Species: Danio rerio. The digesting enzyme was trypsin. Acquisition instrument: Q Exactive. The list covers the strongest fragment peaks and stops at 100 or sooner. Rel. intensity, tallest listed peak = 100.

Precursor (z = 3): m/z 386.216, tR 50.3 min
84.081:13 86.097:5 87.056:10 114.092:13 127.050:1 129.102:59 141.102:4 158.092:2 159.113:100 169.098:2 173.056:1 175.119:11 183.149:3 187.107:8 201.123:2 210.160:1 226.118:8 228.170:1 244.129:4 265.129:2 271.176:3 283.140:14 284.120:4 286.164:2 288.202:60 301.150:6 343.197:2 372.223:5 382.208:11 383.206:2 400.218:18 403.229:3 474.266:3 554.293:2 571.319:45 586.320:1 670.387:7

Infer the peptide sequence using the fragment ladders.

With a charge of 3+, the precursor at m/z 386.216 amounts to 1155.626 Da as a neutral molecule.

The y series is read from the C-terminus and starts from water plus a proton (19.018):
y1 175.119: +156.101 = R
y2 288.202: +113.083 = L/I
y3 403.229: +115.027 = D
y4 474.266: +71.037 = A
y5 571.319: +97.053 = P
y6 670.387: +99.068 = V
MH+ exceeds the last y ion by 486.25, corresponding to a gap of unknown composition

Stepping through the b ions from the N-terminus, beginning from a proton (1.007):
b2 187.107: +186.100 = perhaps S + V (order unknown)
b3 244.129: +57.022 = G
b 586.320: +342.191 = perhaps R + W (order unknown)

From b 244.129, y 670.387 and the neutral mass: 243.12 = perhaps D + K, or R + S (order unknown)

From these steps alone: [gap 186.100]G[gap 243.12]VPADLR. I and L are not distinguished.

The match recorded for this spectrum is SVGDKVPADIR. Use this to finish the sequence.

186.100: SV, 186.100 by calculation
243.12: DK, 243.122 by calculation
Calculated mass 1155.625 Da; observed 1155.626 Da.

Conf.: 99%
Marked peaks: 84.081 is immonium K-NH3, 86.097 is immonium L/I, 158.092 is y1-NH3, 159.113 is a2, 169.098 is b2-H2O, 173.056 is internal-GD, 175.119 is y1, 187.107 is b2, 226.118 is b3-H2O, 228.170 is internal-KV, 244.129 is b3, 271.176 is y2-NH3, 286.164 is y5++, 288.202 is y2, 301.150 is internal-GDK, 343.197 is internal-DKV, 400.218 is internal-VGDK, 403.229 is y3, 474.266 is y4, 554.293 is y5-NH3, 571.319 is y5, 586.320 is b6, 670.387 is y6